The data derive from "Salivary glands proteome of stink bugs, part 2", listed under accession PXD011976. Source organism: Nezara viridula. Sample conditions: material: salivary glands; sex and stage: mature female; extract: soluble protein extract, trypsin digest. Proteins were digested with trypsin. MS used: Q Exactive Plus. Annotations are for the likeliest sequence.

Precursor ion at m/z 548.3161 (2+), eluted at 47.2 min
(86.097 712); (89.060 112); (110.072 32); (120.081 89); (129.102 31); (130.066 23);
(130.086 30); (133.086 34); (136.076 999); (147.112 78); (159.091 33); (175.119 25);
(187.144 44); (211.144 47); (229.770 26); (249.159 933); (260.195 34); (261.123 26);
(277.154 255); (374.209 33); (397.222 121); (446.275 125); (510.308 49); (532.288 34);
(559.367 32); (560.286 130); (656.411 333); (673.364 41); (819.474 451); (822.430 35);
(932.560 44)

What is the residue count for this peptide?
8 residues.

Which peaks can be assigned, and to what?
y1 147.112, y2 260.195, y3 446.275, y5 656.411, y6 819.474, y7 932.560, b2 277.154, y1-H2O 129.102, y1-NH3 130.086, a2 249.159, int. PL 211.144, int. YP 261.123, int. IYP 374.209, int. PLW 397.222, int. PLWI 510.308, int. YPLW 560.286, Imm-L/I 86.097, Imm-Y 136.076, Imm-W 159.091

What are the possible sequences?
YIYPLWIK (near certain)

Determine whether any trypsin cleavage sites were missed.
The peptide contains none.